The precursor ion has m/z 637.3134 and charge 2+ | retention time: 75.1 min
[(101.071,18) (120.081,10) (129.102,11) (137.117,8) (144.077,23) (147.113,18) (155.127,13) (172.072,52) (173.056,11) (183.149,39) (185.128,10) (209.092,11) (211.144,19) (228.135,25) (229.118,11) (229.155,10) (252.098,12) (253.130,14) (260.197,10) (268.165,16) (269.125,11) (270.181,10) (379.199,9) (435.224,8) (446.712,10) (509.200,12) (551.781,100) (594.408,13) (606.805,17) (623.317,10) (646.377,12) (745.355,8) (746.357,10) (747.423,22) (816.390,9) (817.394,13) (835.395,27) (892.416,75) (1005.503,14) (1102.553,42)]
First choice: [+43.0058]-QPLGPDGSQGFK (confident, 99%)
Elemental formula: C55H84N16O19
Calculated monoisotopic mass: 1272.6099 Da
Bond coverage: 6 of 11
Taxon: Homo sapiens
Assignments:
[(101.071,18)[imm. Q] (120.081,10)[imm. F] (129.102,11)[y1-H2O] (137.117,8)[n/a] (144.077,23)[a1] (147.113,18)[y1] (155.127,13)[n/a] (172.072,52)[b1] (173.056,11)[int(DG)] (183.149,39)[int(PL-CO)] (185.128,10)[n/a] (209.092,11)[n/a] (211.144,19)[int(PL)] (228.135,25)[n/a] (229.118,11)[n/a] (229.155,10)[n/a] (252.098,12)[b2-NH3] (253.130,14)[n/a] (260.197,10)[n/a] (268.165,16)[int(PLG)] (269.125,11)[b2] (270.181,10)[n/a] (379.199,9)[n/a] (435.224,8)[n/a] (446.712,10)[y9++] (509.200,12)[n/a] (551.781,100)[y11++] (594.408,13)[n/a] (606.805,17)[n/a] (623.317,10)[y6] (646.377,12)[n/a] (745.355,8)[n/a] (746.357,10)[n/a] (747.423,22)[n/a] (816.390,9)[n/a] (817.394,13)[n/a] (835.395,27)[y8] (892.416,75)[y9] (1005.503,14)[y10] (1102.553,42)[y11]]

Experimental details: Sample species: Homo sapiens. The sample: material: cells; strain: 143B.TK- and its rho0 derivative (mixed); method: SILAC labelling, Q Exactive; silac mix: rho0 cells versus parental 143B.TK- cells. Protease: trypsin. The fragments were produced by HCD.